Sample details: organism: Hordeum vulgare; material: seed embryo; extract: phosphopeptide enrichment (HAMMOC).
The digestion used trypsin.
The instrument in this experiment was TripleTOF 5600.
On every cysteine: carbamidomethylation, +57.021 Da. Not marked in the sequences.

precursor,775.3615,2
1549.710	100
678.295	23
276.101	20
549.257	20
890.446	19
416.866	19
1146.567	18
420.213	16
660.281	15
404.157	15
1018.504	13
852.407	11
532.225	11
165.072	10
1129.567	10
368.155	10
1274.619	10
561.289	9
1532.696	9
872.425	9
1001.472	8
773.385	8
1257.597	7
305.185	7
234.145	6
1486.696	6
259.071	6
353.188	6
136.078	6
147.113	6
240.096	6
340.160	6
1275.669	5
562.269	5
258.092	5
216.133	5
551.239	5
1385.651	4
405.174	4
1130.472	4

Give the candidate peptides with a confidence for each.
M[+15.9949]QQQQLVEEDASK
Confidence: very strong

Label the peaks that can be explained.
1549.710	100 p
678.295	23 y6
276.101	20 b2
549.257	20 y5
890.446	19 y8
416.866	19 ?
1146.567	18 y10
420.213	16 y4
660.281	15 b5
404.157	15 b3
1018.504	13 y9
852.407	11 ?
532.225	11 b4
165.072	10 ?
1129.567	10 ?
368.155	10 ?
1274.619	10 y11
561.289	9 ?
1532.696	9 ?
872.425	9 b7
1001.472	8 b8
773.385	8 ?
1257.597	7 y11-NH3
305.185	7 y3
234.145	6 y2
1486.696	6 ?
259.071	6 b2-NH3
353.188	6 ?
136.078	6 ?
147.113	6 y1
240.096	6 ?
340.160	6 b3-CH4SO
1275.669	5 ?
562.269	5 ?
258.092	5 b2-H2O
216.133	5 y2-H2O
551.239	5 ?
1385.651	4 y12-NH3
405.174	4 ?
1130.472	4 ?

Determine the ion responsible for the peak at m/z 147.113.
Identity of m/z 147.113: y1 - the last residue (K), charge 1+.

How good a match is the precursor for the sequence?
We calculate m/z 775.3618, so the error is -0.3 ppm.